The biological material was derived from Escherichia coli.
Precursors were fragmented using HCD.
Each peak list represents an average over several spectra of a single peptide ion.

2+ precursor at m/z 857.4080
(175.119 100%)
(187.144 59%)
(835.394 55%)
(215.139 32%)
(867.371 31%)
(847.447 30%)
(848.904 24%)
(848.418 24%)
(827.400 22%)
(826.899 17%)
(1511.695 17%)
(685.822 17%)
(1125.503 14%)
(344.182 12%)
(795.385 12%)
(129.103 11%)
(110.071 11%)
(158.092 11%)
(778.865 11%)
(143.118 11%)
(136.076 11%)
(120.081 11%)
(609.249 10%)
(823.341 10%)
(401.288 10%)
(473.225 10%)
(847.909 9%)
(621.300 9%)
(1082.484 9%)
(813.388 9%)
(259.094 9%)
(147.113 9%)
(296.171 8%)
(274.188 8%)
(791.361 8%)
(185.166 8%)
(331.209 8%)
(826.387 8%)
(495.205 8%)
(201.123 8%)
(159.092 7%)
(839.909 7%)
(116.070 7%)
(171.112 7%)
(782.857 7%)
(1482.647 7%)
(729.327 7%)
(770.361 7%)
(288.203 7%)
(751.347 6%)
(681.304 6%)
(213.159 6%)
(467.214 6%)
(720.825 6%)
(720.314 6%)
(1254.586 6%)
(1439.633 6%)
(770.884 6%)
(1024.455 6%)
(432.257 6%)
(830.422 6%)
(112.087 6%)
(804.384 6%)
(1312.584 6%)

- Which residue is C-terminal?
  Arginine, symbol R.

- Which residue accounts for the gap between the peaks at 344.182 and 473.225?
  Here the gap is 129.043, a match for glutamate (E) with its residue mass of 129.043.

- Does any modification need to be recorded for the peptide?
  Yes. Present: a sodium ion in place of a proton on D8.

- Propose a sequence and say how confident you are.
  TLEEVTGDQMGVTGVR plus a sodium ion in place of a proton (+21.982 Da), site not determined 0.99

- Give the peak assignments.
  175.119: y1
187.144: a2
215.139: b2
867.371: b8
847.447: y8
685.822: y13++
1125.503: y11-NH3
344.182: b3
158.092: y1-NH3
473.225: b4
621.300: y12++
259.094: internal EE
274.188: y2
331.209: y3
201.123: internal VT
1482.647: y14-NH3
1024.455: y10-NH3
432.257: y4
830.422: y8-NH3
112.087: immonium R-NH3

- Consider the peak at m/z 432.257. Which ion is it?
  The peak at m/z 432.257 belongs to y4, i.e. the last 4 residues (TGVR), charge 1+.

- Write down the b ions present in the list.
  b2, b3, b4 and b8.

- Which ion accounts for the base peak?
  Peak m/z 175.119 -> y1: the last residue (R), charge 1+.

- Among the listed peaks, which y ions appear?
  y1, y2, y3, y4, y8, y12 and y13.